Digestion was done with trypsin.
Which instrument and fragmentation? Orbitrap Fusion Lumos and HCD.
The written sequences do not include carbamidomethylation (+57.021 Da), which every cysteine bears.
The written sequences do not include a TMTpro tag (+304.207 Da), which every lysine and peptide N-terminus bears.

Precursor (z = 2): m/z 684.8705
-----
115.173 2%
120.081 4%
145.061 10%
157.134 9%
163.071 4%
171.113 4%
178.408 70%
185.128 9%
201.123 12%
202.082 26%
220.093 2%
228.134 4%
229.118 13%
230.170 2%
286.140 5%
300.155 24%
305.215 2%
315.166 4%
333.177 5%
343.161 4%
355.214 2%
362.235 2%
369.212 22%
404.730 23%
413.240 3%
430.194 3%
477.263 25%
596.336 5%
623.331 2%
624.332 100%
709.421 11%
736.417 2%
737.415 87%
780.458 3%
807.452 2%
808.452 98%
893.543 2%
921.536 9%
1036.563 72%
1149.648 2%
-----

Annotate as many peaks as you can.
{"imm. F": 120.081, "y2-H2O": 145.061, "internal-IA-CO": 157.134, "y2": 163.071, "internal-LG": 171.113, "internal-IA": 185.128, "internal-LD-CO": 201.123, "y3-H2O": 202.082, "y3": 220.093, "internal-LGG": 228.134, "internal-LD": 229.118, "internal-DLG": 286.140, "internal-ALD": 300.155, "cleaved tag": 305.215, "y4-H2O": 315.166, "y4": 333.177, "internal-DLGG": 343.161, "b1": 362.235, "internal-IALD": 413.240, "y5-H2O": 430.194, "b2": 477.263, "a3": 596.336, "b3": 624.332, "a4": 709.421, "b4": 737.415, "a5": 780.458, "b5": 808.452, "a6": 893.543, "b6": 921.536, "b7": 1036.563, "b8": 1149.648}

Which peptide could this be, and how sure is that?
GDFIALDLGGS, 0.99

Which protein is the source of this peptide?
Hexokinase-1 (HK1, P19367), residues 78 to 88.

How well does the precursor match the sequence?
The deviation from the calculated m/z of 684.8701 is +0.5 ppm.

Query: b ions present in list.
b1, b2, b3, b4, b5, b6, b7 and b8.

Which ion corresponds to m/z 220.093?
m/z 220.093 = y3; the last 3 residues (GGS), charge 1+.